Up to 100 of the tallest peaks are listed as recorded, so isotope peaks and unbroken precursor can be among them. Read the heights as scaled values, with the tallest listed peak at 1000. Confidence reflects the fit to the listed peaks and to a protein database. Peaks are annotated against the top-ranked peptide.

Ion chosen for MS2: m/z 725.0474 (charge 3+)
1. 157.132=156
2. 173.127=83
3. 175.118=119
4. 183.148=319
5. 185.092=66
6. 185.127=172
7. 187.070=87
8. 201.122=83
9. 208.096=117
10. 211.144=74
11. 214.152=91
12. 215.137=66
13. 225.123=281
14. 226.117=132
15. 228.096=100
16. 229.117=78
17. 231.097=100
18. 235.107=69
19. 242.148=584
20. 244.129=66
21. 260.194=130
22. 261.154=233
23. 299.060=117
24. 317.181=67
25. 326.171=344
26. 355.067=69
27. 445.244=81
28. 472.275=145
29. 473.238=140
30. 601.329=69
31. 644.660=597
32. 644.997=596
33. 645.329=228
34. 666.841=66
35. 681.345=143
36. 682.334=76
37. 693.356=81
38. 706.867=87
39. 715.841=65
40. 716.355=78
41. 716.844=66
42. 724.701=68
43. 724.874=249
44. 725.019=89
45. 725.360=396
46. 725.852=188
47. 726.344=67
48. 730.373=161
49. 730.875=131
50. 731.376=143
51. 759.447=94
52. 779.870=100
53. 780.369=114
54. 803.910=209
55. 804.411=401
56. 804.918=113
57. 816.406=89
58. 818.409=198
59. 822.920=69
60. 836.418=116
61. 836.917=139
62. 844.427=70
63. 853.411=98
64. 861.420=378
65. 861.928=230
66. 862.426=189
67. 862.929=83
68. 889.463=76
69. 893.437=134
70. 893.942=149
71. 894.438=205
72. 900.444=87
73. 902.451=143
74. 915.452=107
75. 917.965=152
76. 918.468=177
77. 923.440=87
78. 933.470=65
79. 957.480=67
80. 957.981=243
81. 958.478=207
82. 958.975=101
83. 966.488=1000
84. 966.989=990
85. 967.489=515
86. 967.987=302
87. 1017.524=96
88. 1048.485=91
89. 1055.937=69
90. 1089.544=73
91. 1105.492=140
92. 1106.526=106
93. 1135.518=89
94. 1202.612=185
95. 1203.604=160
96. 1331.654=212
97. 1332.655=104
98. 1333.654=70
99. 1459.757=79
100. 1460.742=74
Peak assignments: 966.488 y17^2, 966.989 y17^2 M+1, 644.660 y17^3, 644.997 y17^3 M+1, 242.148 b2, 967.489 y17^2 M+2, 804.411 y14^2 M+1, 861.420 y15^2, 326.171 int(PLD), 967.987 y17^2 M+3, 225.123 b2-NH3, 957.981 y17-NH3^2, 261.154 y2, 861.928 y15^2 M+1, 645.329 y17^3 M+2, 1331.654 y12, 803.910 y14^2, 958.478 y17-NH3^2 M+1, 862.426 y15^2 M+2, 1202.612 y11, 918.468 y16^2 M+1, 730.373 y13^2, 917.965 y16^2, 731.376 y13^2 M+2, 473.238 int(PLDF), 730.875 y13^2 M+1, 804.918 y14^2 M+2, 1332.655 y12 M+1, 958.975 y17-NH3^2 M+2, 1017.524 y9, 759.447 y7, 214.152 a2, 900.444 b16^2, 862.929 y15^2 M+3, 1459.757 y13, 1333.654 y12 M+2, 601.329 int(PLDFK), 957.480 y17-H2O^2, 244.129 y2-NH3
Best candidate: LQPLDFKENAEQ(deam)SRAAINK
Assignment confidence: probable, 90%
Alternatives: LQPLDFKEN(deam)AEQSRAAINK [unlikely, 5%]
The site of the modification is ambiguous.
Modified residues: deamidation on Q12
Calculated monoisotopic mass: 2172.1175 Da
Bonds covered: 11 of 18
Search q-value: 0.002
Precursor neutral mass: 2172.120 Da
Order taken from the database: L1-Q2, N9-A10, E11-Q12, S13-A16, N18-K19

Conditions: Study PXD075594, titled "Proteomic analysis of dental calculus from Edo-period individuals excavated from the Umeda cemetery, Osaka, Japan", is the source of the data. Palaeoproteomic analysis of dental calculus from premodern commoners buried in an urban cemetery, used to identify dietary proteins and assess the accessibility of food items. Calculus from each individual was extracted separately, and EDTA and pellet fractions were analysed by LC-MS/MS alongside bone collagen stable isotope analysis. Sample details: organism: Homo sapiens; material: dental calculus (archaeological). Proteins were cut into peptides with trypsin. The mass spectrometer used was Q Exactive Plus, with HCD as the fragmentation method.